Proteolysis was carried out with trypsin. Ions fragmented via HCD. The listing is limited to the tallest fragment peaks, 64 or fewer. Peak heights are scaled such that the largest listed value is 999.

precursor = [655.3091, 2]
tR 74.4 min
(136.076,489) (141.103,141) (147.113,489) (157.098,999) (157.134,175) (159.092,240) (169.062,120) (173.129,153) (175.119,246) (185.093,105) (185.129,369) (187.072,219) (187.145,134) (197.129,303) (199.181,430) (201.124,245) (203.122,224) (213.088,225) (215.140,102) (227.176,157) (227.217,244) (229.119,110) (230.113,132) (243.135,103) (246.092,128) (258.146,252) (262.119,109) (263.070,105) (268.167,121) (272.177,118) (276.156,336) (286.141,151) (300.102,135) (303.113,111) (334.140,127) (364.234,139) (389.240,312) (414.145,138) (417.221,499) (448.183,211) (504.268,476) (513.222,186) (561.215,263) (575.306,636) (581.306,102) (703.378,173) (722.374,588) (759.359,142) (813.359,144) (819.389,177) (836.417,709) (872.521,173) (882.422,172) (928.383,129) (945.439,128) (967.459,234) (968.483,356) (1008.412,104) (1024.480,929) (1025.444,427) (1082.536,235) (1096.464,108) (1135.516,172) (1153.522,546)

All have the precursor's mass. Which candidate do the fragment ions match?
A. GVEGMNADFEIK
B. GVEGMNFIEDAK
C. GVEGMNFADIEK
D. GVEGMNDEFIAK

C, sequence GVEGMNFADIEK.

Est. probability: 0.99
Peak labels:
157.098: b2
1024.480: y9
836.417: y7
575.306: y5
722.374: y6
1153.522: y10
147.113: y1
504.268: y4
276.156: y2
389.240: y3
258.146: a3
201.124: VE-CO internal
967.459: y8
187.072: EG internal
448.183: NFAD internal
819.389: y7-NH3
1135.516: y10-H2O
286.141: b3
246.092: MN internal
334.140: FAD internal
169.062: EG-H2O internal
303.113: GMN internal
229.119: VE internal
262.119: NF internal
243.135: IE internal
215.140: IE-CO internal